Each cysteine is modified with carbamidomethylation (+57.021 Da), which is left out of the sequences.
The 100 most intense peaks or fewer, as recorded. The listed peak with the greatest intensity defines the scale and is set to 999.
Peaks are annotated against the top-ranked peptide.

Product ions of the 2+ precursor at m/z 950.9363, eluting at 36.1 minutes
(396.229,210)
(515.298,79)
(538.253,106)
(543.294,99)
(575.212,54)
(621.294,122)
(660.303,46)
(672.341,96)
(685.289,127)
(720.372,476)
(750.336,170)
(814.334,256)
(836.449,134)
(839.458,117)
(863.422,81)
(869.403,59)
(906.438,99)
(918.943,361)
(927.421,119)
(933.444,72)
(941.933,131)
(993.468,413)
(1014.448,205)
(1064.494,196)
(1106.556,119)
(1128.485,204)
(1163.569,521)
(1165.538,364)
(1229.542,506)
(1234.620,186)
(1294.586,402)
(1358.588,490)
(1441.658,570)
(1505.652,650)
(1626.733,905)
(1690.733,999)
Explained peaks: b4+ (396.229) | a5+ (515.298) | y4+ (538.253) | b5+ (543.294) | y5-CH4SO+ (621.294) | b6+ (672.341) | y5+ (685.289) | y6-CH4SO+ (750.336) | y6+ (814.334) | y7-CH4SO+ (863.422) | prec-CH4SO++ (918.943) | y7+ (927.421) | prec-H2O++ (941.933) | y8+ (1014.448) | y9-CH4SO+ (1064.494) | y9+ (1128.485) | y10-CH4SO+ (1165.538) | y10+ (1229.542) | y11-CH4SO+ (1294.586) | y11+ (1358.588) | y12-CH4SO+ (1441.658) | y12+ (1505.652) | y14-CH4SO+ (1626.733) | y14+ (1690.733)
Peptide call: PIGQFETNSIEM(+15.99)EDFK (high)
Molecular formula: C83H125N19O30S
Monoisotopic mass: 1899.8560 Da
Error: +1.1 ppm
Share of listed intensity explained: 76%

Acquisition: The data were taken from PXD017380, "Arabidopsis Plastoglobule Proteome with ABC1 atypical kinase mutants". The biological material was derived from Arabidopsis thaliana. Recorded for this sample: strain: Col-0; time: 2.5 weeks growth; medium: soil, 16 hour photoperiod. enzyme=trypsin. Data acquired on Q Exactive.